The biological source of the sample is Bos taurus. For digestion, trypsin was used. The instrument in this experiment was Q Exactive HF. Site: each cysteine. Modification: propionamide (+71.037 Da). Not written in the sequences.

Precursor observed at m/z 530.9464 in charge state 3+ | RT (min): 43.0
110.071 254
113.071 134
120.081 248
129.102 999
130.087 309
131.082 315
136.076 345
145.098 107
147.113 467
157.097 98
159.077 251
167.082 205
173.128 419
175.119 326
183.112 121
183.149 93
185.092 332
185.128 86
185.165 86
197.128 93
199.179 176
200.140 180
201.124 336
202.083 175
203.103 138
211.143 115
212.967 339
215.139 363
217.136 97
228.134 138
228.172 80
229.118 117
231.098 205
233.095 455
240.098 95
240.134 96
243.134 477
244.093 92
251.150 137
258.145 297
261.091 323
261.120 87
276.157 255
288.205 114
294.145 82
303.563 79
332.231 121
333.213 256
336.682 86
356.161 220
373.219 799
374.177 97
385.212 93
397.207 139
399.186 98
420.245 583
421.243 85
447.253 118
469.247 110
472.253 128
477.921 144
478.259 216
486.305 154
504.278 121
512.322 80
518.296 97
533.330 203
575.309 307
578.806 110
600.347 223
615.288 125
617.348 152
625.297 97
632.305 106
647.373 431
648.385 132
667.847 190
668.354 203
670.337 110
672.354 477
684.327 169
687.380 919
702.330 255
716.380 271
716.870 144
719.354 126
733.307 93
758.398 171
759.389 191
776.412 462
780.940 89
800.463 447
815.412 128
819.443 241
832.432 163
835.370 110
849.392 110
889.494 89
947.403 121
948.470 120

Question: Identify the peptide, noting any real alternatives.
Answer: {"VKEEESLENISSVK": "firm"}

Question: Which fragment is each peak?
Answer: 129.102 -> y1-H2O, 420.245 -> y4, 147.113 -> y1, 776.412 -> y7, 647.373 -> y6, 130.087 -> y1-NH3, 333.213 -> y3, 702.330 -> b6, 533.330 -> y5, 759.389 -> y7-NH3, 758.398 -> y7-H2O, 684.327 -> b6-H2O, 815.412 -> b7, 211.143 -> b2-NH3, 889.494 -> y8, 228.172 -> b2

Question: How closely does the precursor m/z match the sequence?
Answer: The deviation from the calculated m/z of 530.9456 is +1.6 ppm.

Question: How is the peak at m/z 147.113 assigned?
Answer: Peak at m/z 147.113, assigned y1: the last residue (K), charge 1+.